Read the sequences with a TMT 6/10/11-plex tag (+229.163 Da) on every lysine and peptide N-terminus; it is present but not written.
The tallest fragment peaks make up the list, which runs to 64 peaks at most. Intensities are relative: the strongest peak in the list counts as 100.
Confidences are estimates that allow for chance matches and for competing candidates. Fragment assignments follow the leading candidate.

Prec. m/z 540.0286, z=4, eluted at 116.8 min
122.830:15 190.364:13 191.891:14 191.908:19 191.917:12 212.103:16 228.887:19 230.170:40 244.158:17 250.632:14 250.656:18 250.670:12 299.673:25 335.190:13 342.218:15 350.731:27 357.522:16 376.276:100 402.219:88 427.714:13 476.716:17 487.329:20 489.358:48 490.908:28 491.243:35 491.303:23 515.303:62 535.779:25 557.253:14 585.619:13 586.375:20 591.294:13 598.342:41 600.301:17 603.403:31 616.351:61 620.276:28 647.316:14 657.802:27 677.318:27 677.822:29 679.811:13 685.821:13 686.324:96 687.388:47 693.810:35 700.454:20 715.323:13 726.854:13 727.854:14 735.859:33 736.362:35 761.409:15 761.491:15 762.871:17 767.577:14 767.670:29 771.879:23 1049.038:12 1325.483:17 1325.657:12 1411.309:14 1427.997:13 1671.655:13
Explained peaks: 212.103 (PN internal); 230.170 (cleaved tag); 342.218 (y4-NH3++); 350.731 (y4++); 376.276 (y1+); 402.219 (b2+); 489.358 (y2+); 515.303 (b3+); 586.375 (y3-NH3+); 591.294 (y9-H2O++); 598.342 (b4-H2O+); 600.301 (y9++); 603.403 (y3+); 616.351 (b4+); 677.318 (y11-H2O++); 677.822 (y11-H2O++ M+1); 686.324 (y11++); 687.388 (b5+); 700.454 (y4+); 726.854 (y12-H2O++); 735.859 (y12++); 736.362 (y12++ M+1); 762.871 (y13-NH3++)
Call: GDITAVGDEGGFAPNLK, carrying a calcium ion in place of two protons (+37.947 Da) at an undetermined site (prob. 90%)
Protein match: Enolase (eno, A0A171JAF8) | Protein positions: 197-213 | Neutral mass: 2156.085 Da

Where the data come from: The material is from Lacticaseibacillus rhamnosus. Sample conditions: strain: BS-Pro-8 (KCTC 15876BP); material: bacterial vesicles (extracellular vesicles and cell-derived vesicles, pooled); method: TMT 6-plex, nano-LC C18, Orbitrap Exploris 480; tmt channels: extracellular vesicles and cell-derived vesicles. Proteolysis: trypsin. Fragmentation = HCD.